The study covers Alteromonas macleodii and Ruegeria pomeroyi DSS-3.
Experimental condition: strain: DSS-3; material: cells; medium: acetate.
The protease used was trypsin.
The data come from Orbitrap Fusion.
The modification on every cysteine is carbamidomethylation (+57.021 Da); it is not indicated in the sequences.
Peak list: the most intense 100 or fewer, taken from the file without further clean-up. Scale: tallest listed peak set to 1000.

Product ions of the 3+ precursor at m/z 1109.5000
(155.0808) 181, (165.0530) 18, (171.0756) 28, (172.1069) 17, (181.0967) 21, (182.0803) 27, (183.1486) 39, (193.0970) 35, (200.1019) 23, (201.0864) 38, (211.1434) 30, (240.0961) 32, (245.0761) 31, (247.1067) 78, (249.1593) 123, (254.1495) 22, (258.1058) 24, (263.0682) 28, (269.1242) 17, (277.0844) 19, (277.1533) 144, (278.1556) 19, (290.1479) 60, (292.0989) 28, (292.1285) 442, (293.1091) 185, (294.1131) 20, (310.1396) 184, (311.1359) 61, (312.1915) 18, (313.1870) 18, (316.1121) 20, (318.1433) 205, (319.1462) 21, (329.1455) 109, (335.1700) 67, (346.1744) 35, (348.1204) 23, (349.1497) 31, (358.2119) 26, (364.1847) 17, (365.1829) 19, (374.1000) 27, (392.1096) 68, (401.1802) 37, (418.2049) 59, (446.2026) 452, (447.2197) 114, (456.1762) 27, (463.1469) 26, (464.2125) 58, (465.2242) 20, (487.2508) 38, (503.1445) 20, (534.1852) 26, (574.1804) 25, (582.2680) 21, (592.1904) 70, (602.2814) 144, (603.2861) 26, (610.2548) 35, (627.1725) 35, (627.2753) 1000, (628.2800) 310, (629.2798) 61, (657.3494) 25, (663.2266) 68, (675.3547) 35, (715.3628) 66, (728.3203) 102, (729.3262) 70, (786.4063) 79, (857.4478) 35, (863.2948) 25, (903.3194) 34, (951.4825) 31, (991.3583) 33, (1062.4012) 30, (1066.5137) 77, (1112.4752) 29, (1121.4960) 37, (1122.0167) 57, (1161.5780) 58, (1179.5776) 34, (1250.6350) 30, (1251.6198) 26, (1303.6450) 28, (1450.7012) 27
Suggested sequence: YLSTPLFEDIAAEM(+15.99)DEAEQALSASTPGYQY
ID confidence: 90%
Mods: oxidation on M14 | Precursor error: -2.4 ppm | Intensity explained: 72% | Cleavages seen: 11 of 29 | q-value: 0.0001 | From protein: Cysteine synthase B (cysK, Q5LR83) | Stretches of unproven order: Y1-L2, T4-E8, A12-E13, M14-S24, P26-Y28
What each peak is:
182.0803,y1
249.1593,a2
277.1533,b2
278.1556,b2 M+1
292.1285,y2-18
293.1091,y2-17
294.1131,y2-17 M+1
310.1396,y2
311.1359,internal AEQ-18
312.1915,internal TPL
313.1870,internal QAL
316.1121,internal DEA
318.1433,internal PGY
319.1462,internal PGY M+1
329.1455,internal AEQ
346.1744,b3-18
348.1204,internal AEM(+15.99)
349.1497,internal GYQ
358.2119,internal PLF
364.1847,b3
374.1000,internal EM(+15.99)D-18
392.1096,internal EM(+15.99)D
446.2026,internal PGYQ
447.2197,b4-18
456.1762,y3-17
463.1469,internal AEM(+15.99)D
487.2508,internal PLFE
602.2814,internal PLFED
603.2861,internal PLFED M+1
610.2548,y5-17
627.2753,y5
628.2800,y5 M+1
629.2798,y5 M+2
715.3628,internal PLFEDI
728.3203,y6
729.3262,y6 M+1
951.4825,b8
1066.5137,b9
1161.5780,b10-18
1179.5776,b10
1250.6350,b11
1303.6450,b12-18
1450.7012,b13